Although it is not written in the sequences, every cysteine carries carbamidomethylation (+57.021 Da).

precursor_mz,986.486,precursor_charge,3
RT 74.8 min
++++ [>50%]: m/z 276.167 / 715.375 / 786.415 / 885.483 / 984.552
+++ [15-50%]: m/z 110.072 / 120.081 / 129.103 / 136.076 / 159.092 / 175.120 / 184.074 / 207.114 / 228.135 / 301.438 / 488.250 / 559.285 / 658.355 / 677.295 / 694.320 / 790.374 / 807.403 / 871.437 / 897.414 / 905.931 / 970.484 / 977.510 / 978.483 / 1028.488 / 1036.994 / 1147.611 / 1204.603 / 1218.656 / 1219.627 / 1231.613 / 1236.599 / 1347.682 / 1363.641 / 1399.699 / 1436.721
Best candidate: QHEEAVIKDLESCAEAYVVAGVAPDTR (0.99)
PTMs: only the fixed ones | Bonds covered: 14 of 26 | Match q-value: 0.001 | Neutral mass: 2956.436 Da
Identified fragments: 715.375 (y7) | 885.483 (y9) | 786.415 (y8) | 276.167 (y2) | 984.552 (y10) | 1147.611 (y11) | 559.285 (y5) | 897.414 (b16-NH3(2+)) | 136.076 (immonium Y) | 175.120 (y1) | 488.250 (y4) | 1036.994 (b18(2+)) | 1347.682 (y13) | 677.295 (b6-NH3) | 1218.656 (y12) | 110.072 (immonium H) | 807.403 (b7) | 1028.488 (b18-NH3(2+)) | 905.931 (b16(2+)) | 694.320 (b6) | 658.355 (y6) | 228.135 (int VAG) | 790.374 (b7-NH3)

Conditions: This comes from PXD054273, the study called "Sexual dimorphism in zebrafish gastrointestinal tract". Sample origin: Danio rerio. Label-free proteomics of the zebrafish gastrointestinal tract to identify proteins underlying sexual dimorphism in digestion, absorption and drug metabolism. Recorded for this sample: material: gastrointestinal tract. Proteins were proteolysed with trypsin. These are HCD spectra acquired on Q Exactive HF.